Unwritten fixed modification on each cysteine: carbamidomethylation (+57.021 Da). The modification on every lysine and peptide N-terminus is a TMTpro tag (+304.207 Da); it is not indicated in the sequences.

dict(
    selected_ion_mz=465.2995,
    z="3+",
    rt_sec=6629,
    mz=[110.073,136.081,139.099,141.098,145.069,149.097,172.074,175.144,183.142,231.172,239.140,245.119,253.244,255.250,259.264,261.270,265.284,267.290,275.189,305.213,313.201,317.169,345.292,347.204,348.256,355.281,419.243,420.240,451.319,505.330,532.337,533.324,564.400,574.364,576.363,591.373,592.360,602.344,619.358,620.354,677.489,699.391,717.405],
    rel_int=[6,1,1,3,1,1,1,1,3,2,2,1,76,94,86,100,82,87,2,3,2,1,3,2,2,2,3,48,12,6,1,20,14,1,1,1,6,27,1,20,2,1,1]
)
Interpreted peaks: y(1) 451.319; y(2) 564.400; y(3) 677.489; b(1) 420.240; b(2) 533.324; b(3) 620.354; b(4) 717.405; b(3)-H2O 602.344; b(4)-H2O 699.391; a(2) 505.330; a(3) 592.360; cleaved tag 305.213
Best match: DISPLLK (0.85)
Modified residues: only the fixed ones
Elemental formula: C52[13C]14H114N10[15N]4O17
Matched intensity: 22%
Cleavages seen: 6 of 6
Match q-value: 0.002

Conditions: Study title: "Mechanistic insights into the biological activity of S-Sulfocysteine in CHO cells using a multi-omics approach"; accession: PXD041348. Source species: Cricetulus griseus. The sample: run type: fraction series; strain: CHO-K1 GS; material: cells; extract: tryptic peptides, high pH reversed-phase fraction; fraction: fraction 3. Proteins were proteolysed with trypsin. Measurements were performed with timsTOF Pro as the instrument.